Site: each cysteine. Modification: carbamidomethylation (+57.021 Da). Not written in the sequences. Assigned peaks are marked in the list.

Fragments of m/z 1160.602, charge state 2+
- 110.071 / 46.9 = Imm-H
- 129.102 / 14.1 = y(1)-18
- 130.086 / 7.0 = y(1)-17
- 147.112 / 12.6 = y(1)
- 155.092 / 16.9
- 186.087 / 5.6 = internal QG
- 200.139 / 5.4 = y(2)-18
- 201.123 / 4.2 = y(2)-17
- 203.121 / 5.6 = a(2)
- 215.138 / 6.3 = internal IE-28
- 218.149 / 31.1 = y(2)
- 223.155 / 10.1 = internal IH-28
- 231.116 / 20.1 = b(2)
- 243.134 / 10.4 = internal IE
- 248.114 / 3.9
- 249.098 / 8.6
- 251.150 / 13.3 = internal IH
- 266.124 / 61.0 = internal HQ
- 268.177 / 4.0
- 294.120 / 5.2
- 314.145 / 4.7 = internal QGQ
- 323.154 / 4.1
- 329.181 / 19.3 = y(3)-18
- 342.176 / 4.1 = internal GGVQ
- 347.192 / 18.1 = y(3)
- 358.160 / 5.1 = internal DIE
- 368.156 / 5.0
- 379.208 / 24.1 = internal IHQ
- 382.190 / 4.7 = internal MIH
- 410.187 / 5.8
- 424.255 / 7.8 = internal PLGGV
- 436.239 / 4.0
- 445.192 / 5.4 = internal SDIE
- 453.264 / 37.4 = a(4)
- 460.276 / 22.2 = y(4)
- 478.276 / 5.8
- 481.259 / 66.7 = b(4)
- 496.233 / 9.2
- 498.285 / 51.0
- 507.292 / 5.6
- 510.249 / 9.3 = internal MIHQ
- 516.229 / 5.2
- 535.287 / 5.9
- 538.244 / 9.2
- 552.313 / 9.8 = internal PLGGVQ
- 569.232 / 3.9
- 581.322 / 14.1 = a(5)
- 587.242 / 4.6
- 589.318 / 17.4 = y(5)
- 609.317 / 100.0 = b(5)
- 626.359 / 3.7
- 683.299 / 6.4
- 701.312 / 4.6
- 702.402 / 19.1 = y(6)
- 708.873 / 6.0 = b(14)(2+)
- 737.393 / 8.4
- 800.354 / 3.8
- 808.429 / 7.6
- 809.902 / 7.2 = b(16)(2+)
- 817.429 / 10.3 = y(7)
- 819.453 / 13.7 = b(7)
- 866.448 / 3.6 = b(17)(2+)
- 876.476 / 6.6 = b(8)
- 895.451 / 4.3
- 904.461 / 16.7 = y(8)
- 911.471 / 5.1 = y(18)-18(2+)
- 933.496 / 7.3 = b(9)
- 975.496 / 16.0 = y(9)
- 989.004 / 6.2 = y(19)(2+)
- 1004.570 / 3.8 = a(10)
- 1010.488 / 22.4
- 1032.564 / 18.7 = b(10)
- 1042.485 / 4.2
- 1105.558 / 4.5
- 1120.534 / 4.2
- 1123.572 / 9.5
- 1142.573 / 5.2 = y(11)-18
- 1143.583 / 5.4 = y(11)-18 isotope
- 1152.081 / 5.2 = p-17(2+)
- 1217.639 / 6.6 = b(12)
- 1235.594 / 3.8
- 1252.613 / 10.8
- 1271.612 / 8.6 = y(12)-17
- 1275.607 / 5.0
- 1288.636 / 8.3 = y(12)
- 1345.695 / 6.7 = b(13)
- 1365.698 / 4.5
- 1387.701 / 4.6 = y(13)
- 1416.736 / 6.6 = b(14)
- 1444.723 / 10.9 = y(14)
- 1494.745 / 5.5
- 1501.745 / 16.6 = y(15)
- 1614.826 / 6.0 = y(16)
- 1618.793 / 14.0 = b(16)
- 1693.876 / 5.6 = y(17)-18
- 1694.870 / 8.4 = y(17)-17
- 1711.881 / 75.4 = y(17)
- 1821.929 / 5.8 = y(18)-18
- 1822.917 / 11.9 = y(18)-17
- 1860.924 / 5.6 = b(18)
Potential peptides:
* VMIHQPLGGVQGQASDIEIEAK, probability 99%
Mods: none
Monoisotopic mass: 2319.1893 Da
Matched intensity: 78%
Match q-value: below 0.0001

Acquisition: Sample: Prevotella intermedia ATCC 25611 = DSM 20706. Sample details: strain: ATCC 25611; medium: brain-heart infusion and tryptic soy broth with hemin, vitamin K and cysteine; time: 24 h growth. Protease for the digest: trypsin. Run on Orbitrap Fusion Lumos.